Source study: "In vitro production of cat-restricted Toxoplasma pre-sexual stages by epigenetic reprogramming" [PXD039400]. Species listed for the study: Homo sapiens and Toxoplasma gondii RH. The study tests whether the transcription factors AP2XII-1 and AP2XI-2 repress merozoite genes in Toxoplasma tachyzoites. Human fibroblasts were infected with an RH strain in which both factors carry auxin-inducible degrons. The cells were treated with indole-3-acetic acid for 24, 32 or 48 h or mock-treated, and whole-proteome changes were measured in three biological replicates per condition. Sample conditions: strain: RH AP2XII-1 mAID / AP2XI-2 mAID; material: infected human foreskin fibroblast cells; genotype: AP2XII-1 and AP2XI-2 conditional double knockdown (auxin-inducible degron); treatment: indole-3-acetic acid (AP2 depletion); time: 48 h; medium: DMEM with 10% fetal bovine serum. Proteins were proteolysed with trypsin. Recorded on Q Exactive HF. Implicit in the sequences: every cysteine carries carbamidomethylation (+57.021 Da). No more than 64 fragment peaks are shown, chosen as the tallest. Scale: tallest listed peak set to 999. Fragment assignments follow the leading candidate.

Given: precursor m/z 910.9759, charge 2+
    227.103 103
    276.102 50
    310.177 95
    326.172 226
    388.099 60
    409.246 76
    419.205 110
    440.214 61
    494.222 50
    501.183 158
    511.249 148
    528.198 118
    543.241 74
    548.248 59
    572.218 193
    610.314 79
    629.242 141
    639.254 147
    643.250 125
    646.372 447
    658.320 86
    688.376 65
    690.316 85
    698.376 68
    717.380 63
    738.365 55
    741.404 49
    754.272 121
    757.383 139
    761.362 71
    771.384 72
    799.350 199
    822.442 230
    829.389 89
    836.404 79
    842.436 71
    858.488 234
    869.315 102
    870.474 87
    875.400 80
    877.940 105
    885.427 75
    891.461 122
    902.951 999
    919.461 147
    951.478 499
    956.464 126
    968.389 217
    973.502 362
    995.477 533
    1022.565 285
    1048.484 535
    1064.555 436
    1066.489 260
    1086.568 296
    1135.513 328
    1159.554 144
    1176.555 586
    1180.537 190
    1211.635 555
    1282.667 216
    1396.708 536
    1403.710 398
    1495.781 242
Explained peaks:
1211.635 y10
1396.708 y12
951.478 y8
1064.555 y9
1495.781 y13
822.442 y7
326.172 b3
1282.667 y11
511.249 internal-PEVNA
757.383 b7
310.177 y2
870.474 b8
658.320 internal-PEVNAF
610.314 b6
409.246 y3
440.214 internal-PEVN
Sequence: VPEVNAFIEGNEIVYK
Estimated confidence: high, 99%
Other candidates: -
Modified residues: none | Precursor mass error: +0.9 ppm | Intensity explained: 29% | Bond coverage: 9 of 15 | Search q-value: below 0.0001 | Order not fixed by the main ion series: V1-E3, G10-I13, Y15-K16
Probably mixed in: RFDEILEASDGIMVAR, 2+, precursor 911.47. Ions: b3 419.205, b4 548.248, y6 646.372, y9 919.461, b10 1176.555